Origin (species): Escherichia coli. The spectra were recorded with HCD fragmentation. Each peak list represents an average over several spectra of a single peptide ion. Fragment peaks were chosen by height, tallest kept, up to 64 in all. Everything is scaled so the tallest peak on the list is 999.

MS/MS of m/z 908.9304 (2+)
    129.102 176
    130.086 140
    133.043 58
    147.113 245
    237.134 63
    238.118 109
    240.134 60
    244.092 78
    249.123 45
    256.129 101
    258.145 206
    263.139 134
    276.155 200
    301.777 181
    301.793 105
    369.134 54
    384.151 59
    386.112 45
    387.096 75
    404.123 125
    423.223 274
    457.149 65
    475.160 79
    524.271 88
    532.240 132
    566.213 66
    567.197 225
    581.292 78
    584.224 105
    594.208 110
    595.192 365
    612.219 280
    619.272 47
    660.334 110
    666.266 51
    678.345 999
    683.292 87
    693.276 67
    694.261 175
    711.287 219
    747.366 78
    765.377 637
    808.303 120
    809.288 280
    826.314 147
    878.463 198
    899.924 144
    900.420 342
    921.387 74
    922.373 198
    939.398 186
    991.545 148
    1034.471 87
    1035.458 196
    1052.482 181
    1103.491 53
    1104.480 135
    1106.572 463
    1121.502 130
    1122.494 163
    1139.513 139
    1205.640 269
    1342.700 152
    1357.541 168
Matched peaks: 147.113 y1, 276.155 y2, 423.223 y3, 524.271 y4, 581.292 y5, 678.345 y6, 765.377 y7, 878.463 y8, 991.545 y9, 1106.572 y10, 1205.640 y11, 1342.700 y12, 244.092 b2, 404.123 b3, 475.160 b4, 612.219 b5, 711.287 b6, 826.314 b7, 939.398 b8, 1052.482 b9, 1139.513 b10, 129.102 y1-18, 130.086 y1-17, 258.145 y2-18, 660.334 y6-18, 747.366 y7-18, 386.112 b3-18, 387.096 b3-17, 457.149 b4-18, 594.208 b5-18, 595.192 b5-17, 693.276 b6-18, 694.261 b6-17, 808.303 b7-18, 809.288 b7-17, 921.387 b8-18, 922.373 b8-17, 1034.471 b9-18, 1035.458 b9-17, 1121.502 b10-18, 1122.494 b10-17, 584.224 a5, 683.292 a6, 899.924 p-18^2+, 900.420 p-17^2+, 237.134 internal HV, 238.118 internal PGT-18, 249.123 internal TF, 256.129 internal PGT, 369.134 internal C(cam)AH, 532.240 internal PGTFE, 133.043 immonium C(cam)
Top hit: QDC(cam)AHVDIISPGTFEK, probability 99%
Formula: C78H121N21O27S
Theoretical neutral mass: 1815.8461 Da
Explained intensity: 88%
Bonds covered: 14 of 15
Protein's organism: Escherichia coli
Order taken from the database: Q1-D2